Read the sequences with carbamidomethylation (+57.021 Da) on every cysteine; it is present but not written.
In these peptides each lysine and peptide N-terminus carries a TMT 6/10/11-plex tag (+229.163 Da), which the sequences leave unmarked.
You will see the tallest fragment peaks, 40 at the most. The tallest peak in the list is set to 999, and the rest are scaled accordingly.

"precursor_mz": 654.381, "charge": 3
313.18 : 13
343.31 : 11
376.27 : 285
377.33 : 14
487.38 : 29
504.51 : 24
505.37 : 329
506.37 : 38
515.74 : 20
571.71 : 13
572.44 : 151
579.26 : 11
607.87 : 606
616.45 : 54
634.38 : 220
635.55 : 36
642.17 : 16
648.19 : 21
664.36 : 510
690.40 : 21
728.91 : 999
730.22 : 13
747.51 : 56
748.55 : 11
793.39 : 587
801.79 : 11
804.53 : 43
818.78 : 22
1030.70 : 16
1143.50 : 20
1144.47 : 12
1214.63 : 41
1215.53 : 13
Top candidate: IAYINPELALEEK
Match probability: 0.99
Elemental formula: C85[13C]8H151N17[15N]2O26
Share of listed intensity explained: 96%
Source protein: Stress-induced-phosphoprotein 1 (STIP1, A0A671U2K8)
Protein positions: 379-391
Measured neutral mass: 1960.121 Da
Stretches of unproven order: A2-I4, P6-E7
Labelled peaks: 343.31 b1 | 376.27 y1 | 377.33 y1 M+1 | 487.38 y2-H2O | 505.37 y2 | 506.37 y2 M+1 | 572.44 b8^2 | 607.87 b9^2 | 616.45 y3-H2O | 634.38 y3 | 635.55 y3 M+1 | 664.36 b10^2 | 690.40 b4 | 728.91 b11^2 | 747.51 y4 | 748.55 y4 M+1 | 793.39 b12^2 | 804.53 b5 | 1030.70 b7 | 1143.50 b8 | 1144.47 b8 M+1 | 1214.63 b9 | 1215.53 b9 M+1

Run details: The origin of the sample is Sparus aurata. FACS-isolated cells or sperm lysed in SDS; FASP tryptic digestion; TMT 6-plex (whole cell) or 10-plex (nuclear) labelling; SCX or high-pH RP fractionation; nanoLC-MS/MS on LTQ-Orbitrap XL (CID/HCD) or Orbitrap Fusion Lumos (SPS-MS3). The protease used was trypsin. The experiment used CID for fragmentation. Expect fragment mass errors of up to 0.5 m/z.